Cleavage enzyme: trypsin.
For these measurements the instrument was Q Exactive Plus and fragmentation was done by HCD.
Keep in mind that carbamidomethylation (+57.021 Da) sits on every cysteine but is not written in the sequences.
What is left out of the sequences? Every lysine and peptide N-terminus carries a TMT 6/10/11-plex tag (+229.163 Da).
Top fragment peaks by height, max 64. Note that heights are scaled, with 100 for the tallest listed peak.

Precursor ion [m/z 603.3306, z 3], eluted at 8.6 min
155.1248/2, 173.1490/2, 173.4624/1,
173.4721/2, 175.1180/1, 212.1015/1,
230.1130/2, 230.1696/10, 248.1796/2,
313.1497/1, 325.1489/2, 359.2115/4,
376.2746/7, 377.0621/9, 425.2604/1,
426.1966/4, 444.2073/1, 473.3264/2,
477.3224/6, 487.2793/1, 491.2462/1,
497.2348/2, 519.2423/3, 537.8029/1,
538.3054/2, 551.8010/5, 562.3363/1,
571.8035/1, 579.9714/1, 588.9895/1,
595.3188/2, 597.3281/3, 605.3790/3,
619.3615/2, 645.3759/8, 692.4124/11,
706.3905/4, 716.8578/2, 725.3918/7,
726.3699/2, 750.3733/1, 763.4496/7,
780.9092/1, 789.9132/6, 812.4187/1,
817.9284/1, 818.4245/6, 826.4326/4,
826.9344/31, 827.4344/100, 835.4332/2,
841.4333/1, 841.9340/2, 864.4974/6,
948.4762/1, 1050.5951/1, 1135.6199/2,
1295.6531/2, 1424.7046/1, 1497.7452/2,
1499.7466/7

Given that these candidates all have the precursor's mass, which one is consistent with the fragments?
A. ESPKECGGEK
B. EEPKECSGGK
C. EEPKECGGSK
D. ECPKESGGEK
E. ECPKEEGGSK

D - ECPKESGGEK. How many b and y ions match? 7 for A, 4 for B, 4 for C, 13 for D and 10 for E.

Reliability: very strong
Fragment annotation: intact tag 230.1696; b1 359.2115; y1 376.2746; b4^2+ 487.2793; a2 491.2462; b2 519.2423; b5^2+ 551.8010; y3 562.3363; b6^2+ 595.3188; precursor-18^3+ 597.3281; y4 619.3615; y8^2+ 645.3759; y5 706.3905; b9^2+ 716.8578; y9^2+ 725.3918; y6 835.4332